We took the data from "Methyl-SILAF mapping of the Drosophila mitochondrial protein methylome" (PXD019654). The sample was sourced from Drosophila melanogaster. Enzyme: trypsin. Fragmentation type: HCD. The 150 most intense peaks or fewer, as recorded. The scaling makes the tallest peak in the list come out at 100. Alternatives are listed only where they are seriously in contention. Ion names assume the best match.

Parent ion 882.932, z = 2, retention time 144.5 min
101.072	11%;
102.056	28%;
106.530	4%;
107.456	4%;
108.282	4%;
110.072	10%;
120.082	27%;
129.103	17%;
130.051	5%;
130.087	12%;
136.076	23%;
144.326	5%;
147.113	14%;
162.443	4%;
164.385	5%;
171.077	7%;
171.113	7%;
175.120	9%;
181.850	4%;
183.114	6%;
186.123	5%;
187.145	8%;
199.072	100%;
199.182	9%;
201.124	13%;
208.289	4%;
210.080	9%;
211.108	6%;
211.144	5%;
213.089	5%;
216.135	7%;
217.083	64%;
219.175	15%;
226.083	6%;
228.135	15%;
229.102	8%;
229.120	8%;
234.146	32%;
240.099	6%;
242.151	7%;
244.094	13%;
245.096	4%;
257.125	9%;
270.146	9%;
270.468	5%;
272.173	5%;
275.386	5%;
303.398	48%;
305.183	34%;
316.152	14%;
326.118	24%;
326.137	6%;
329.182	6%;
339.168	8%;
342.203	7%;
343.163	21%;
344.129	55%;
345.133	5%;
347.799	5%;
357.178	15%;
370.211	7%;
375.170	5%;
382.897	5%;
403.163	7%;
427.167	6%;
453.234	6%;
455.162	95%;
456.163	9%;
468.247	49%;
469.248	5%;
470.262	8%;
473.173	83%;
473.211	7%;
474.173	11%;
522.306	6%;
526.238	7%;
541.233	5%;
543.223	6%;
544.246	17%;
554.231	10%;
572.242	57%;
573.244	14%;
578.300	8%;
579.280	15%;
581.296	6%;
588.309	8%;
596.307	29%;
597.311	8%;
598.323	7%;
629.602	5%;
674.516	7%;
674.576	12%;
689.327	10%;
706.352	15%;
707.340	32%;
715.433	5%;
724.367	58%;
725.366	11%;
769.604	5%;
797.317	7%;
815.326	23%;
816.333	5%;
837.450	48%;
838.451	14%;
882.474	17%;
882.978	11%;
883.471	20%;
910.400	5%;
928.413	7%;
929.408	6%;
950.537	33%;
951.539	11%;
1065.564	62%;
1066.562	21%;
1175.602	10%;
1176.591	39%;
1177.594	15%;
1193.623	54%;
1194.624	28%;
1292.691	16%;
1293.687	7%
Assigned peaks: y1 +K 147.11, y2 +S 234.15, y3 +A 305.18, y4 +Y 468.25, y5 +Q 596.31, y6 +Q 724.37, y7 +I 837.45, y8 +L 950.54, y9 +D 1065.56, y10 +Q 1193.62, y11 +V 1292.69, b3 +C[Pyro-carbamidomethyl]LS 344.13, b4 +E 473.17, b5 +V 572.24, b7 +QD 815.33, b8 +L 928.41, y1-H2O 129.10, y1-NH3 130.09, y2-H2O 216.14, y5-H2O 578.30, y5-NH3 579.28, y6-H2O 706.35, y6-NH3 707.34, y10-H2O 1175.60, y10-NH3 1176.59, y10-H2O 2+ 588.31, b3-H2O 326.12, b4-H2O 455.16, b5-H2O 554.23, b7-H2O 797.32, b8-H2O 910.40, a2 229.10, a5 544.25, int(LS-H2O) 183.11, int(SE-H2O) 199.07, int(LS) 201.12, int(EV-H2O) 211.11, int(SE) 217.08, int(VQ) 228.14, int(EV) 229.12, int(IQ) 242.15, int(QD) 244.09, int(QQ) 257.13, int(SEV) 316.15, int(EVQ-H2O) 339.17, int(DLI) 342.20, int(VQD) 343.16, int(EVQ) 357.18, int(IQQ) 370.21, int(QDLI) 470.26, Imm-Q 101.07, Imm-E 102.06, Imm-Y 136.08, int(QD) 13C 245.10, b3 13C 345.13, b4-H2O 13C 456.16, y4 13C 469.25, b4 13C 474.17, b5 13C 573.24, y5 13C 597.31, y6 13C 725.37, b7 13C 816.33, y7 13C 838.45, b8 13C 929.41, y8 13C 951.54, y9 13C 1066.56, y10-NH3 13C 1177.59, y10 13C 1194.62, y11 13C 1293.69
Proposed peptides: {"C[Pyro-carbamidomethyl]LSEVQDLIQQYASK": 0.70}
Neutral mass: 1763.849 Da